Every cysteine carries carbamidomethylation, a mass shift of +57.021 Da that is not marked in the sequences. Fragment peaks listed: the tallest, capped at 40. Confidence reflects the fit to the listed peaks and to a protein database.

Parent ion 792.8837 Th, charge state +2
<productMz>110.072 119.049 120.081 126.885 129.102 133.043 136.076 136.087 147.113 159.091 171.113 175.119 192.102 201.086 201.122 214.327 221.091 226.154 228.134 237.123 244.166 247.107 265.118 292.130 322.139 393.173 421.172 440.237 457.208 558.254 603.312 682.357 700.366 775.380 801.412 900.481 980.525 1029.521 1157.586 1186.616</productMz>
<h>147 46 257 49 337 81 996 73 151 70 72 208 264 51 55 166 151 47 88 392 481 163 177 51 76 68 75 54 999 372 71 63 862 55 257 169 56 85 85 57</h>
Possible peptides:
- YTYGAEVTPPFDPK | very strong, 99%
Modifications: none
Chemical formula: C75H105N15O23
Matched intensity: 76%
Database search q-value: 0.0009
Observed mass: 1583.753 Da
Residues whose order the peaks leave open: Y1-T2, G4-A5, P10-D12
Annotated peaks:
120.081 imm. F
129.102 y1-H2O
136.076 imm. Y
147.113 y1
201.086 internal AE
201.122 internal VT
221.091 internal YG
226.154 y2-H2O
237.123 a2
244.166 y2
247.107 b2-H2O
265.118 b2
292.130 internal YGA
322.139 internal TYG
421.172 internal YGAE
457.208 internal PPFD
603.312 y5
682.357 y6-H2O
700.366 y6
801.412 y7
900.481 y8
1029.521 y9
1157.586 y11

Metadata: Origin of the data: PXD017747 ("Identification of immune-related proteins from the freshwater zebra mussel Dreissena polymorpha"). Species sampled: Dreissena polymorpha. The protease used was trypsin. Acquired on Q Exactive HF.